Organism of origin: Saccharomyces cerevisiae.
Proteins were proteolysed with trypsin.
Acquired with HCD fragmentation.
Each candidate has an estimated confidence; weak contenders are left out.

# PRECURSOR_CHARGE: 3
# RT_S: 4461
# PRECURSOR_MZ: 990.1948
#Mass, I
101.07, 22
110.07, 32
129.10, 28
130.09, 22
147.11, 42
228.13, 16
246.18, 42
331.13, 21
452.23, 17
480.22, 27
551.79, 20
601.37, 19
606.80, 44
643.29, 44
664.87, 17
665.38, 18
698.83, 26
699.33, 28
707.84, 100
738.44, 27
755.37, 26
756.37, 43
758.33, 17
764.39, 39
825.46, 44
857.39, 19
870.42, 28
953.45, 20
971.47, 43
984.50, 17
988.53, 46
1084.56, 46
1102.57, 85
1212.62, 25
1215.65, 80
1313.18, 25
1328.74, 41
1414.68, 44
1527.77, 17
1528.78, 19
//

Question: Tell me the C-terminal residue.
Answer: K, lysine.

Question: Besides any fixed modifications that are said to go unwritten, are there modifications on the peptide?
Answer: No modification to report.

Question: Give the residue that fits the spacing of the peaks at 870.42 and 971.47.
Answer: Taking the difference yields 101.05, in agreement with threonine (T), residue mass 101.05.

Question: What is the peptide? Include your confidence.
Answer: LNDHYLNTLQSDLLLINYSHNAAVVK [secure, 99%]

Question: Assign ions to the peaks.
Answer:
- b12++, 707.84
- y10, 1102.57
- y11, 1215.65
- b9, 1084.56
- y9, 988.53
- y8, 825.46
- b5, 643.29
- b12, 1414.68
- b10++, 606.80
- b6, 756.37
- b8, 971.47
- y1, 147.11
- y2, 246.18
- y12, 1328.74
- b13++, 764.39
- Imm-H, 110.07
- y1-H2O, 129.10
- b12-NH3++, 699.33
- b7, 870.42
- b4, 480.22
- y7, 738.44
- b12-H2O++, 698.83
- b13-H2O++, 755.37
- b10, 1212.62
- y1-NH3, 130.09
- Imm-Q, 101.07
- internal QSD, 331.13
- b8-H2O, 953.45
- y10++, 551.79
- b13 13C, 1528.78
- y6, 601.37
- y12++ 13C, 665.38
- a4, 452.23
- y12++, 664.87
- precursor-NH3+++, 984.50
- b13, 1527.77
- b2, 228.13

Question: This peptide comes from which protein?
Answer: Large ribosomal subunit protein uL5m (MRPL7, P36519), residues 69 to 94.

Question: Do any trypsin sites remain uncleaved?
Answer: None present.